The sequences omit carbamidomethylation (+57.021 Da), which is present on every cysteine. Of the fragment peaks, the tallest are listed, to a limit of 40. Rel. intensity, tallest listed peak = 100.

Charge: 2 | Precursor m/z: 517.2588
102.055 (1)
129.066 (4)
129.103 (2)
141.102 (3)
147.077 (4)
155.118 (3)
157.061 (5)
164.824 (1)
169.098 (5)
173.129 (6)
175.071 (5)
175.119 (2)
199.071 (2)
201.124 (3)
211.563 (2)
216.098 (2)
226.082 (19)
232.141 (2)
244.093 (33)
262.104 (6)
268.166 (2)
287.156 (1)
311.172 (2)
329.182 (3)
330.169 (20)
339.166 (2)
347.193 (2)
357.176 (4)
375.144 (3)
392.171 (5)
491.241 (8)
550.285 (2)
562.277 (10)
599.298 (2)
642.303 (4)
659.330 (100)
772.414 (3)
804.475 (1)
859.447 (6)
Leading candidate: SSSLPAVCGR - 0.99
Formula: C41H72N14O15S; Theoretical neutral mass: 1032.5022 Da; Share of listed intensity explained: 82%; Backbone bonds with an ion: 8 of 9; Organism: Clostridioides difficile; Residues the ladder does not order: none
Explained peaks: 659.33: y6; 244.09: b3-18; 330.17: y6(2+); 562.28: y5; 491.24: y4; 262.10: b3; 173.13: internal SL-28; 859.45: y8; 392.17: y3; 169.10: internal PA; 157.06: b2-18; 175.07: b2; 642.30: y6-17; 147.08: a2; 357.18: b4-18; 772.41: y7; 375.14: y3-17; 141.10: internal PA-28; 201.12: internal SL; 175.12: y1; 268.17: internal PAV; 232.14: y2

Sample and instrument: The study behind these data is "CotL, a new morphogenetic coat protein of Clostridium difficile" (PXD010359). In terms of species, the sample is from Clostridioides difficile 630. The sample: strain: 630; material: spores; extract: total spore proteins, urea 8 M. Peptides were generated by digestion with trypsin. Instrument used: Q Exactive HF. Fragmentation used: HCD.